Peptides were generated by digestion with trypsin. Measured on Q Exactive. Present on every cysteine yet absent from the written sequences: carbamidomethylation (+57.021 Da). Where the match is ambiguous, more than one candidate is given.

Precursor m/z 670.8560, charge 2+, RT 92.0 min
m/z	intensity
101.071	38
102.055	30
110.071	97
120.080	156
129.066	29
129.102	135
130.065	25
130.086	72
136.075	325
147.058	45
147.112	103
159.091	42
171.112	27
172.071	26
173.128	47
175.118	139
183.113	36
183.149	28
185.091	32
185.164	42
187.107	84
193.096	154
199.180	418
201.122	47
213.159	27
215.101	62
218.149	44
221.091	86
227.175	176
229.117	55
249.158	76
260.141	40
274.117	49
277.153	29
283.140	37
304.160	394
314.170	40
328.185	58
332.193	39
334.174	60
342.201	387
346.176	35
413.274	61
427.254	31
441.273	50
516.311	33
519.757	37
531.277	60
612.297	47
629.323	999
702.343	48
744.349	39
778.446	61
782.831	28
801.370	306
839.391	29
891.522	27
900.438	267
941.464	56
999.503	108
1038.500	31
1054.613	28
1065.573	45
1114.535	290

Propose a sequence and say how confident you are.
- IIN[+0.9840]VVGDPIDER - 0.99

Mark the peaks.
175.118 y1; 304.160 y2; 629.323 y5; 744.349 y6; 801.370 y7; 900.438 y8; 999.503 y9; 1114.535 y10; 227.175 b2; 342.201 b3; 441.273 b4; 612.297 y5-NH3; 199.180 a2; 413.274 a4; 187.107 internal-N[+0.9840]V-CO; 201.122 internal-IN[+0.9840]-CO; 215.101 internal-N[+0.9840]V; 229.117 internal-IN[+0.9840]; 314.170 internal-N[+0.9840]VV; 328.185 internal-IN[+0.9840]V; 427.254 internal-IN[+0.9840]VV; 102.055 immonium E